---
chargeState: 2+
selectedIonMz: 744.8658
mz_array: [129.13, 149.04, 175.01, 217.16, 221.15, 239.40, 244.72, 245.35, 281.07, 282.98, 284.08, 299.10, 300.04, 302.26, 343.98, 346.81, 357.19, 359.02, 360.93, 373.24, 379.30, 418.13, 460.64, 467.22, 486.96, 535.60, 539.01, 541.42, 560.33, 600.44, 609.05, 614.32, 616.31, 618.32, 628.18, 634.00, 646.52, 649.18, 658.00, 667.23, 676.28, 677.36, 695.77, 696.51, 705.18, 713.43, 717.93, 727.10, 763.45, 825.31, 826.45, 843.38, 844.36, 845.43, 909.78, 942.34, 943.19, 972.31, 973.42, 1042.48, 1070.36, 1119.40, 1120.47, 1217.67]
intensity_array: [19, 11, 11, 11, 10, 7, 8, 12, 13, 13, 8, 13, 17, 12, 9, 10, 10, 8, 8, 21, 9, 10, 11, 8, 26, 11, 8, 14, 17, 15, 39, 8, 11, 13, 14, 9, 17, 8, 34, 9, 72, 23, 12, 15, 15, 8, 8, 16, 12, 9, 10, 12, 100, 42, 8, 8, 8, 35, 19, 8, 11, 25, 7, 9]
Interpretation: SSPFKVS[Phospho]PLSFGR [confident]
Formula: C65H102N17O21P
Cleavages seen: 6 of 12
Measured neutral mass: 1487.717 Da
Order not fixed by the main ion series: S1-P3, P8-S10, F11-R13
Interpreted peaks:
ion	m/z
y8-H3PO4+	844.36
y6+	676.28
y8-H3PO4+ M+1	845.43
b12-H3PO4++ or y11-H3PO4++	609.05
y11++ or b12++	658.00
y9-H3PO4++	486.96
y6+ M+1	677.36
y7-H3PO4++	373.24
b6+	646.52
y10-H3PO4++	560.33
y7+	843.38
y9+	1070.36
b2+ or y1+	175.01
y3+	379.30
y7-H2O+	825.31
y10+	1217.67
y8+	942.34

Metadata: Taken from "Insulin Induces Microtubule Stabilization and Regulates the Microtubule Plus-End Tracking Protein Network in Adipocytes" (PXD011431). The study covers Rattus norvegicus and Mus musculus. MS2 resolution: low (0.5 m/z tolerance).